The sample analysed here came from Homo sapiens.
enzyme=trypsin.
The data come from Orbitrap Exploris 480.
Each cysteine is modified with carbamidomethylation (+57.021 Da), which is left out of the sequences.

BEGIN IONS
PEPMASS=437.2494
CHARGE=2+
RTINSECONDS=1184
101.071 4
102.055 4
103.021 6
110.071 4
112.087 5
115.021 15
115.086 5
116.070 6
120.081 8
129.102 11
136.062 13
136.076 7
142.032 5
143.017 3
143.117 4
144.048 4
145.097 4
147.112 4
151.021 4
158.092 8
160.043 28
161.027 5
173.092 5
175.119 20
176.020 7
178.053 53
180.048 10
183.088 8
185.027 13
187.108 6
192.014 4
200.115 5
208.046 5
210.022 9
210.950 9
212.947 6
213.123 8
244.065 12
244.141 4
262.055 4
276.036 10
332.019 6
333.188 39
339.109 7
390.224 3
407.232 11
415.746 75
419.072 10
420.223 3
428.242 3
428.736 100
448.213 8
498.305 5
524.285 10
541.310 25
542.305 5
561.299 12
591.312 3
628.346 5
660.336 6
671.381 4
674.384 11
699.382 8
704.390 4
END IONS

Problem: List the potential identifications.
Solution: (carb)-RIIDSAR 85%

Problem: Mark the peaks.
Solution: 112.087 is R-NH3 immonium | 158.092 is y1-NH3 | 175.119 is y1 | 200.115 is b1 | 333.188 is y3 | 428.242 is p-H2O++ | 428.736 is p-NH3++ | 448.213 is y4 | 524.285 is b4-NH3 | 541.310 is b4 | 561.299 is y5 | 628.346 is b5 | 671.381 is a6 | 674.384 is y6 | 699.382 is b6

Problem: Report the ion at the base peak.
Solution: The ion p-NH3++ gives the peak at m/z 428.736; it corresponds to the whole peptide after loss of ammonia.

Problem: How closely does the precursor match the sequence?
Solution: By calculation the m/z is 437.2487, which means an error of +1.6 ppm.

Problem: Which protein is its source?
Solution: 14-3-3 protein sigma (SFN, P31947), residues 142 to 148.